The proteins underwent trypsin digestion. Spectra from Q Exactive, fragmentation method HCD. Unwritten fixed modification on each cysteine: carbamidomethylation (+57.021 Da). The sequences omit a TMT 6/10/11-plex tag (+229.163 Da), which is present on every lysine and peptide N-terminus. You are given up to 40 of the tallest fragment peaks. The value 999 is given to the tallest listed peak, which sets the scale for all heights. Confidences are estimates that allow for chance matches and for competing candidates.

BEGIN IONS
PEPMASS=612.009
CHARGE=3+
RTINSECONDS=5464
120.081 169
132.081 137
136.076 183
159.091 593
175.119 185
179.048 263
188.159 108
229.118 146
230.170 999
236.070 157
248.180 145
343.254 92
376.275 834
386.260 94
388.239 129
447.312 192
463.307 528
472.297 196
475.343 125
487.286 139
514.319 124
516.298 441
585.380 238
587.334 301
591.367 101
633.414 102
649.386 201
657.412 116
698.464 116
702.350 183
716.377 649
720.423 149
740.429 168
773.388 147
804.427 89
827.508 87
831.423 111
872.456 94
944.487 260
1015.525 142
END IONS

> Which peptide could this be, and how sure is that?
* AAQSEIDAVAWSK: almost certain

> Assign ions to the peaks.
376.275,y1+
463.307,y2+
649.386,y3+
720.423,y4+
587.334,b4+
716.377,b5+
944.487,b7+
1015.525,b8+
159.091,imm W
230.170,cleaved tag

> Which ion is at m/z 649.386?
m/z 649.386 is identified as y3+, representing the last 3 residues (WSK), charge 1+.

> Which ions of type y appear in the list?
y1, y2, y3 and y4.

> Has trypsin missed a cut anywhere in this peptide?
No site was missed.

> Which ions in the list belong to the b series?
b4, b5, b7 and b8.